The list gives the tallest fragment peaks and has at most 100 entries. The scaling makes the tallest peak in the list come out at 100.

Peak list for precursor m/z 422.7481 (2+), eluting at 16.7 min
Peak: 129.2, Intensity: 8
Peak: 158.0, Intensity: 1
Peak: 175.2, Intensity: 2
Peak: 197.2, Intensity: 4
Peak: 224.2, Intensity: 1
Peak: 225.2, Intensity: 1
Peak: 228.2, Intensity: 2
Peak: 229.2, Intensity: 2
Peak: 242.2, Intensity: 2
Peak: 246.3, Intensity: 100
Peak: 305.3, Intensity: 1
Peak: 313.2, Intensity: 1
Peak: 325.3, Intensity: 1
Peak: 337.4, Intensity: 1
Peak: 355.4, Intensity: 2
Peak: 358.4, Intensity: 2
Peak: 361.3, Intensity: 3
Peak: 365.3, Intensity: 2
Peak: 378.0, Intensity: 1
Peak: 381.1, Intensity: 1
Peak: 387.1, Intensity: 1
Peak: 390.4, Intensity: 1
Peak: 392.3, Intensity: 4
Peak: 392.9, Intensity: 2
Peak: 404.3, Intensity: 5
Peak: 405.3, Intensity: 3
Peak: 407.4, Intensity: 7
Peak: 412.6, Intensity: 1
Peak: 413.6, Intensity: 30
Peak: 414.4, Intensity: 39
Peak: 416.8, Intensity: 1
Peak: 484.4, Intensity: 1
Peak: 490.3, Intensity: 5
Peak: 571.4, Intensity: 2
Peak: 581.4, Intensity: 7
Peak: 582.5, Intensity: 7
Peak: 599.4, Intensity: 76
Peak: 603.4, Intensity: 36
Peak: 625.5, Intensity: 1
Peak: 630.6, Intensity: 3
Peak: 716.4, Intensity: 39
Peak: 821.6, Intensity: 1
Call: KIIEDAR
Est. probability: 99%
Formula: C36H65N11O12; Calculated mass: 843.4814 Da; Matched intensity: 74%; Bond coverage: 5 of 6; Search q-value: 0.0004; Measured neutral mass: 843.482 Da
Annotation: {"y2": 246.3, "b5": 599.4, "y6": 716.4, "y5": 603.4, "prec-H2O^2+": 413.6, "b5-H2O": 581.4, "y4": 490.3, "y3": 361.3, "b2": 242.2, "y2-NH3": 229.2, "b3": 355.4}

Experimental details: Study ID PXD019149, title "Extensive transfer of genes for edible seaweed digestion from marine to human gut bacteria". The sample derives from Bacteroides thetaiotaomicron. Bacteroides thetaiotaomicron strain 3731 was grown on seaweed-derived carrageenan or galactose as the sole carbon source, in triplicate. Soluble, secreted and membrane proteomes were enriched and analysed by LC-MS/MS to find proteins used in seaweed polysaccharide degradation. Recorded for this sample: strain: 3731. Protease for the digest: trypsin. Spectra from LTQ Orbitrap Classic, fragmentation method CID. Fragment m/z values are accurate only to about 0.5.